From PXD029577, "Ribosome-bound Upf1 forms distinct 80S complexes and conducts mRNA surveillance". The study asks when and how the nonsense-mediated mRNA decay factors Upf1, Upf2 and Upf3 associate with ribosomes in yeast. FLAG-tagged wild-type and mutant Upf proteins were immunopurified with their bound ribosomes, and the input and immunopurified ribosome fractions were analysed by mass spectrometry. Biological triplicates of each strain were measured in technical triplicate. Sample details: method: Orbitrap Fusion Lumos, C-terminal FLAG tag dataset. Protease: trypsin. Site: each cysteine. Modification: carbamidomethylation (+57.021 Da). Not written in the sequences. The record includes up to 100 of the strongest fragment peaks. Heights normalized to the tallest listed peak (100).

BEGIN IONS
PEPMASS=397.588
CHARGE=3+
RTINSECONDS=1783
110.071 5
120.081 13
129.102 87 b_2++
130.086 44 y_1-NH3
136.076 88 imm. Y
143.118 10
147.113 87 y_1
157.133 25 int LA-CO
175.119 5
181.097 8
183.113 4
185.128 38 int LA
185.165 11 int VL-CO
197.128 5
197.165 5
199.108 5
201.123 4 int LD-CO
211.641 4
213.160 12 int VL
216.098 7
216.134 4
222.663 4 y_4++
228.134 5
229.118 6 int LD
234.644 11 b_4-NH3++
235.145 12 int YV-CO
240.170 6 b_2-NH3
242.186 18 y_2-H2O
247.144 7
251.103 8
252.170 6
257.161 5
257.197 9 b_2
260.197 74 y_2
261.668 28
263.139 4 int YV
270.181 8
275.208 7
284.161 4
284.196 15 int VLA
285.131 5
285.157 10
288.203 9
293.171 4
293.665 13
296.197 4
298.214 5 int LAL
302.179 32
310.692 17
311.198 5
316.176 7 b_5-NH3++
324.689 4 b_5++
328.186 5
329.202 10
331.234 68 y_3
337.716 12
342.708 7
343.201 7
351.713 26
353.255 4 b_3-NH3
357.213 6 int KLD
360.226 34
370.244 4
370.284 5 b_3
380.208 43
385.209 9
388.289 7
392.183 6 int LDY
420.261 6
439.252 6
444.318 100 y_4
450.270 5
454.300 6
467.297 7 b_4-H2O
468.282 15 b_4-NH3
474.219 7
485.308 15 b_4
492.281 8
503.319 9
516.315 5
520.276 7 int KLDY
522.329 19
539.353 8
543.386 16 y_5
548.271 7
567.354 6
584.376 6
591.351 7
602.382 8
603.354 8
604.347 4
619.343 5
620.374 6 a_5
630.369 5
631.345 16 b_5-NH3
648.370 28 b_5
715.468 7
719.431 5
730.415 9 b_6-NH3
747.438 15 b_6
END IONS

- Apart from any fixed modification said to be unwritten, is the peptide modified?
  Negative.

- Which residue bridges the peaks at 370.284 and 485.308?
  Taking the difference yields 115.024, in agreement with aspartate (D), residue mass 115.027.

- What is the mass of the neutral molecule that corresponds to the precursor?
  By the relation M = (m/z − 1.00728) × 3, M is 1189.742 Da.

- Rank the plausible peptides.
  KKLDYVLALK
Posterior probability: 99%

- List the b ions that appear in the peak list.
  b2, b3, b4, b5 and b6.

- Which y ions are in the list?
  y1, y2, y3, y4 and y5.

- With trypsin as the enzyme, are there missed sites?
  Yes; the enzyme missed 2, after K1 and K2.

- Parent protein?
  Small ribosomal subunit protein uS4A (RPS9A, O13516), residues 91 to 100 (not unique: other genes encoding it, 1).